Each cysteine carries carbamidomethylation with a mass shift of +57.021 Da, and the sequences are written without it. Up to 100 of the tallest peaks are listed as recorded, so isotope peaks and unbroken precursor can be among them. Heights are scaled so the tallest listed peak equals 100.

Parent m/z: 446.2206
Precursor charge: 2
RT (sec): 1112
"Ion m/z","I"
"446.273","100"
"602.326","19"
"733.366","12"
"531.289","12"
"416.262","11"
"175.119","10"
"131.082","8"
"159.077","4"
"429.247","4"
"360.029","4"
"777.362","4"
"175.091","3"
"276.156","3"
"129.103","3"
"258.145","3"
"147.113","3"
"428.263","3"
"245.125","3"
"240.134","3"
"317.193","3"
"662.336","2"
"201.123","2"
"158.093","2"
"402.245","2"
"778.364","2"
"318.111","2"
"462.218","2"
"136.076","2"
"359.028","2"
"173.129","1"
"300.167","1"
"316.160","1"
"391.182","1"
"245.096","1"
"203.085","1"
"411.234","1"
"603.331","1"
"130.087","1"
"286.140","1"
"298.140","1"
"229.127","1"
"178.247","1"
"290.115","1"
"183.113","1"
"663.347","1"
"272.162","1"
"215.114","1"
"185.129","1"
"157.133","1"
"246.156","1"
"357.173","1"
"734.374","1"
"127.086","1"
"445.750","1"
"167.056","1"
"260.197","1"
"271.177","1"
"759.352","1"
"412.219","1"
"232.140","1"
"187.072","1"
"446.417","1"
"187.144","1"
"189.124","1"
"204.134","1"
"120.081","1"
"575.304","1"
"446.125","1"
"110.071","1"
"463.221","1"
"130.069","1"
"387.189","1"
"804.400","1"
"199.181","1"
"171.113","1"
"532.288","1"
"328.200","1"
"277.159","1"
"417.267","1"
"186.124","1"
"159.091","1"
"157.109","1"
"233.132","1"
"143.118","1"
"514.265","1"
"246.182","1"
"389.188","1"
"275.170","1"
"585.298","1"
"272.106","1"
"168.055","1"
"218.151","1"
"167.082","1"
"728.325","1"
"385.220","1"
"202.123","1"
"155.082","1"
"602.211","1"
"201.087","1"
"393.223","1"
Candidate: SAMADVAAR (high)
Mods: none
Error: -1.5 ppm
Share of listed intensity explained: 36%
Backbone bonds with an ion: 8 of 8
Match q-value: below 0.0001
Species: Moorella thermoacetica
Ions assigned: y1 at 175.119 | y2 at 246.156 | y3 at 317.193 | y4 at 416.262 | y5 at 531.289 | y6 at 602.326 | y7 at 733.366 | y8 at 804.400 | b2 at 159.077 | b3 at 290.115 | y1-H2O at 157.109 | y1-NH3 at 158.093 | y2-NH3 at 229.127 | y3-NH3 at 300.167 | y5-NH3 at 514.265 | y6-NH3 at 585.298 | b3-H2O at 272.106 | a2 at 131.082 | int. VA-CO at 143.118 | int. VA at 171.113 | int. AM-CO at 175.091 | int. AD at 187.072 | int. AM at 203.085 | int. ADV at 286.140 | int. MAD at 318.111 | y4+i at 417.267 | y5+i at 532.288 | y6+i at 603.331 | y7+i at 734.374
Further peaks fit a co-eluting peptide: IDSLADEK/2 at m/z 445.73, with y1 at 147.113 | y2 at 276.156 | y3 at 391.182 | y4 at 462.218 | y5 at 575.304 | y6 at 662.336 | y7 at 777.362

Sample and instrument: The origin of the sample is Moorella thermoacetica ATCC 39073. The sample: strain: ATCC 39073. Proteolytic enzyme: trypsin. Instrument: Orbitrap Fusion Lumos; fragmentation: HCD.